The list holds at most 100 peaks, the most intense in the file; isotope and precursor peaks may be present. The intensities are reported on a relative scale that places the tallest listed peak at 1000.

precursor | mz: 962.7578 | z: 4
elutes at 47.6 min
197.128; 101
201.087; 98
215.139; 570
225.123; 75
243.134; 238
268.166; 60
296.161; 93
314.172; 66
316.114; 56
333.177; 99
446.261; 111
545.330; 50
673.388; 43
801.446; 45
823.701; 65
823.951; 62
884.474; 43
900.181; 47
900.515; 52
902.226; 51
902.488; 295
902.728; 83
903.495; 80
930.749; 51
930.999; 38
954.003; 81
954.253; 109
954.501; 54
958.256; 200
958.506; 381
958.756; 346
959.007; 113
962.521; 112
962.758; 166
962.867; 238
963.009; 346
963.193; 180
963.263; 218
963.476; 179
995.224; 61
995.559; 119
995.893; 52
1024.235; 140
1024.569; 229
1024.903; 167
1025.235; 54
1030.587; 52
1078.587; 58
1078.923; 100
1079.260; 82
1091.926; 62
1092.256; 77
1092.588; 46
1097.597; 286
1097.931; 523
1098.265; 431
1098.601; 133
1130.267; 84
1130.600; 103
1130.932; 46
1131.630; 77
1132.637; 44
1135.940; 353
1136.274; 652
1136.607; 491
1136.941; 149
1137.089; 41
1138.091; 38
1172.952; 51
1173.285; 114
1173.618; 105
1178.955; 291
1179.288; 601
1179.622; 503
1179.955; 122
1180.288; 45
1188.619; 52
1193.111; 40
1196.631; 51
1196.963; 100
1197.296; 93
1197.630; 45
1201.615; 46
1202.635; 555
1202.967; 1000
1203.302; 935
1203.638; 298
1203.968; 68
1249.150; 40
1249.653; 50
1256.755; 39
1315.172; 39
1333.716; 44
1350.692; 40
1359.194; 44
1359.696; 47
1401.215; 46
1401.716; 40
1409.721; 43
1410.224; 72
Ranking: {"ELAEDGYSGVEVRVTPSRTEIIIMATKTQQVLGEK": "99%"}
PTMs: none
Precursor mass error: -0.4 ppm
Intensity explained: 81%
Backbone bonds with an ion: 18 of 34
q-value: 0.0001
Annotated peaks:
internal AE	201.087
a_2	215.139
b_2-H2O	225.123
b_2	243.134
b_3-H2O	296.161
b_3	314.172
internal AED	316.114
y_3	333.177
y_4	446.261
y_5	545.330
y_6	673.388
y_7	801.446
y_24+++	900.181
y_24+++ isotope	900.515
y_33++++	902.226
y_8	902.488
y_8 isotope	903.495
precursor-H2O++++	958.256
precursor-NH3++++	958.506
precursor-NH3++++ isotope	958.756
precursor-NH3++++ 2nd isotope	959.007
precursor++++	962.758
precursor++++ isotope	963.009
precursor++++ 2nd isotope	963.263
y_27+++	995.224
y_27+++ isotope	995.559
y_27+++ 2nd isotope	995.893
y_28+++	1024.235
y_28+++ isotope	1024.569
y_28+++ 2nd isotope	1024.903
y_28+++ 3rd isotope	1025.235
y_9	1030.587
y_29+++	1078.587
y_29+++ isotope	1078.923
y_29+++ 2nd isotope	1079.260
y_30+++	1097.597
y_30+++ isotope	1097.931
y_30+++ 2nd isotope	1098.265
y_30+++ 3rd isotope	1098.601
y_10	1131.630
y_10 isotope	1132.637
y_31+++	1135.940
y_31+++ isotope	1136.274
y_31+++ 2nd isotope	1136.607
y_31+++ 3rd isotope	1136.941
y_32+++	1178.955
y_32+++ isotope	1179.288
y_32+++ 2nd isotope	1179.622
y_32+++ 3rd isotope	1179.955
b_22++	1201.615
y_33+++	1202.635
y_33+++ isotope	1202.967
y_33+++ 2nd isotope	1203.302
y_33+++ 3rd isotope	1203.638
b_23-H2O++	1249.150
b_23-H2O++ isotope	1249.653
y_12	1333.716
b_25++	1359.194
b_25++ isotope	1359.696
b_26++	1409.721
b_26++ isotope	1410.224

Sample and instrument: The sample comes from Drosophila melanogaster. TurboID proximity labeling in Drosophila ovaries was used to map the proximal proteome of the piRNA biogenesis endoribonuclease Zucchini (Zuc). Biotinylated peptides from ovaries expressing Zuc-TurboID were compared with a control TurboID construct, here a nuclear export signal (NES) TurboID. The sample: material: ovary; genotype: transgenic Zucchini-TurboID; treatment: bait: Zucchini-TurboID; extract: streptavidin-enriched biotinylated peptides. The peptides result from digestion with trypsin. Data were collected with HCD fragmentation on Orbitrap Eclipse.